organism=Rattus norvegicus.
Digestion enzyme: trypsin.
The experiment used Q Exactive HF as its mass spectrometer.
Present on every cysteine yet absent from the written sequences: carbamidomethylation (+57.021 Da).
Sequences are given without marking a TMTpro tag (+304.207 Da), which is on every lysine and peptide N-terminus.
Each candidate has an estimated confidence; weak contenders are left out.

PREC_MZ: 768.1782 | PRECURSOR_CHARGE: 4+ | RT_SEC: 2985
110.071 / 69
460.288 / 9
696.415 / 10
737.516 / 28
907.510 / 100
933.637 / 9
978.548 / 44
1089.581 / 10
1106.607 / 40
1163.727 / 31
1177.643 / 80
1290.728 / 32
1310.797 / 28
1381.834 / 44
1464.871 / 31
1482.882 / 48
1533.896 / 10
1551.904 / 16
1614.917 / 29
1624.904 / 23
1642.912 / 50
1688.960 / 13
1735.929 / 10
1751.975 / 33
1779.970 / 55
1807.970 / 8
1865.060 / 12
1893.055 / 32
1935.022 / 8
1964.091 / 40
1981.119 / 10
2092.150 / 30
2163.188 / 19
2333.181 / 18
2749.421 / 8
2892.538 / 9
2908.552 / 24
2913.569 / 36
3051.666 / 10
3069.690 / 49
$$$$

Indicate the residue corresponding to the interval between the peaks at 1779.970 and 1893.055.
Observed 113.085, residue mass 113.084, matched to leucine or isoleucine (L/I).

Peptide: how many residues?
Peptide length = 22 residues.

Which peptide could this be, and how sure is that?
KPVTEFATCHLAQAPNHVVVSR
Chance of being right: 99%

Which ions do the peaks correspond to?
H immonium 110.071
y(4) 460.288
y(6) 696.415
b(1) 737.516
y(8) 907.510
b(3) 933.637
y(9) 978.548
y(10)-NH3 1089.581
y(10) 1106.607
b(5) 1163.727
y(11) 1177.643
y(12) 1290.728
b(6) 1310.797
b(7) 1381.834
b(8)-H2O 1464.871
b(8) 1482.882
a(9) 1614.917
b(9)-H2O 1624.904
b(9) 1642.912
a(10) 1751.975
b(10) 1779.970
a(11) 1865.060
b(11) 1893.055
b(12) 1964.091
b(13) 2092.150
b(14) 2163.188
y(21) 2333.181
parent 3069.690

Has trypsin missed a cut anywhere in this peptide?
No, none.

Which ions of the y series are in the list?
y4, y6, y8, y9, y10, y11, y12 and y21.

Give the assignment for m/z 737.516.
Ion: b(1). m/z: 737.516. Corresponds to the first residue (K), charge 1+.

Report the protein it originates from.
Serotransferrin (Tf, P12346), residues 588 to 609 (other genes whose proteins hold it: 1).